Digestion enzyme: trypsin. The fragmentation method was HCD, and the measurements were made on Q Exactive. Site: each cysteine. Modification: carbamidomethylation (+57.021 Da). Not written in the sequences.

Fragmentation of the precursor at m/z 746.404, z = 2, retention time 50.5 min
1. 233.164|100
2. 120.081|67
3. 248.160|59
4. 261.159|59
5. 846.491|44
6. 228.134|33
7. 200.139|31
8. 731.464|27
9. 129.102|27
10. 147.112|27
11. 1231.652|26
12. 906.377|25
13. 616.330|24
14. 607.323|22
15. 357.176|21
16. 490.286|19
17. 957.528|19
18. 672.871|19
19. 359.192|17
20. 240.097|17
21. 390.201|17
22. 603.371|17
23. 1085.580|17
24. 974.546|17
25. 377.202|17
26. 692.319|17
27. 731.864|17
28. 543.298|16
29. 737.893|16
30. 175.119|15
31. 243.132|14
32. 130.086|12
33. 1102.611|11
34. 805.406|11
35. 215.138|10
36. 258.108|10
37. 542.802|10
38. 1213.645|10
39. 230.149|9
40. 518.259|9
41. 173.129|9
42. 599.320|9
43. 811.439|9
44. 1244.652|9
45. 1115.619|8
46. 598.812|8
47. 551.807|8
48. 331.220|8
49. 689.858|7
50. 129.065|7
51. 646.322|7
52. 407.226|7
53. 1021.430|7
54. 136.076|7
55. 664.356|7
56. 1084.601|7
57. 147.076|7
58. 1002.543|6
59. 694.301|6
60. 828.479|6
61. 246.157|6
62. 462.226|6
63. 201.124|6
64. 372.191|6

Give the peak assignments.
[(147.11, "y_1"), (248.16, "y_2"), (377.20, "y_3"), (490.29, "y_4"), (603.37, "y_5"), (731.46, "y_6"), (846.49, "y_7"), (974.55, "y_8"), (1102.61, "y_9"), (551.81, "y_9^2"), (1231.65, "y_10"), (616.33, "y_10^2"), (672.87, "y_11^2"), (261.16, "b_2"), (390.20, "b_3"), (518.26, "b_4"), (646.32, "b_5"), (1244.65, "b_10"), (129.10, "y_1-18"), (130.09, "y_1-17"), (230.15, "y_2-18"), (359.19, "y_3-18"), (828.48, "y_7-18"), (957.53, "y_8-17"), (1084.60, "y_9-18"), (1085.58, "y_9-17"), (542.80, "y_9-18^2"), (543.30, "y_9-17^2"), (1213.65, "y_10-18"), (607.32, "y_10-18^2"), (372.19, "b_3-18"), (233.16, "a_2"), (737.89, "prec-17^2"), (215.14, "int. LE-28"), (240.10, "int. EQ-18"), (243.13, "int. LE"), (258.11, "int. EQ"), (120.08, "immonium F")]

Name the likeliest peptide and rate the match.
FLEQQN(+0.98)KLLETK (0.99)

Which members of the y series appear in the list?
y1, y2, y3, y4, y5, y6, y7, y8, y9, y10 and y11.

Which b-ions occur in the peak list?
b2, b3, b4, b5 and b10.